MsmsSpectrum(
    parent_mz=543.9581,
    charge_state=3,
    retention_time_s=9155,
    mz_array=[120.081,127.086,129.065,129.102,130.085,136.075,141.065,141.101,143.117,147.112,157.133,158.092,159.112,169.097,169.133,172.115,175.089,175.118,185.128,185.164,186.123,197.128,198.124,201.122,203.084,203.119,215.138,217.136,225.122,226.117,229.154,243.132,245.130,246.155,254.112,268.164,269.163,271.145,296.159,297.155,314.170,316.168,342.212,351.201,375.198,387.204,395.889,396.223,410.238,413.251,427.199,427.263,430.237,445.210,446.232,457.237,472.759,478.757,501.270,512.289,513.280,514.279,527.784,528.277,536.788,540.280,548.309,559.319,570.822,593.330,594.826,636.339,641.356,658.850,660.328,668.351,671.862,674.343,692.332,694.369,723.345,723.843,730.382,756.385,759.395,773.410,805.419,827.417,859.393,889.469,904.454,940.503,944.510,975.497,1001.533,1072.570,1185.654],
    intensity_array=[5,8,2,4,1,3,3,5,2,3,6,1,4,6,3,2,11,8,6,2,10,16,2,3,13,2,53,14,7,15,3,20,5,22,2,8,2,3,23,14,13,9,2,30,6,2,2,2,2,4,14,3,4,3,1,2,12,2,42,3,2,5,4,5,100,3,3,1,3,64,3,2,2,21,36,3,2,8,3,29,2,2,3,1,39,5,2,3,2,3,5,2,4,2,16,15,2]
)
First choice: ELAMIAGK[Carbamidomethyl]VDGLEAR (highly likely)
PTMs: carbamidomethylation on K8
Elemental formula: C69H120N20O23S
Precursor error: -1.9 ppm
Intensity explained: 72%
Backbone bonds with an ion: 11 of 14
Neutral mass: 1628.852 Da
Identified fragments: y1 (175.118) | y2 (246.155) | y3 (375.198) | y6 (660.328) | y7 (759.395) | y8 (944.510) | y8 2+ (472.759) | y9 (1001.533) | y9 2+ (501.270) | y10 (1072.570) | y10 2+ (536.788) | y11 (1185.654) | y11 2+ (593.330) | y12 2+ (658.850) | y13 2+ (694.369) | b2 (243.132) | b3 (314.170) | b4 (445.210) | y1-NH3 (158.092) | y5-NH3 (528.277) | y10-H2O 2+ (527.784) | b2-H2O (225.122) | b3-H2O (296.159) | b4-H2O (427.199) | b5-H2O (540.280) | a2 (215.138) | AG internal (129.065) | LA-CO internal (157.133) | AM-CO internal (175.089) | LA internal (185.128) | AM internal (203.084) | MI-CO internal (217.136) | MI internal (245.130) | LAM internal (316.168) | GK[Carbamidomethyl]V internal (342.212) | AMIA internal (387.204) | AGK[Carbamidomethyl]V internal (413.251) | IAGK[Carbamidomethyl] internal (427.263) | GK[Carbamidomethyl]VD internal (457.237)

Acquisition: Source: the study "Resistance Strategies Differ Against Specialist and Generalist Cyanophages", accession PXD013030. The sample: organism: Synechococcus; treatment: cyanophage infection. Proteins were digested with trypsin. Mass spectrometer: Q Exactive. Fragmentation method: HCD.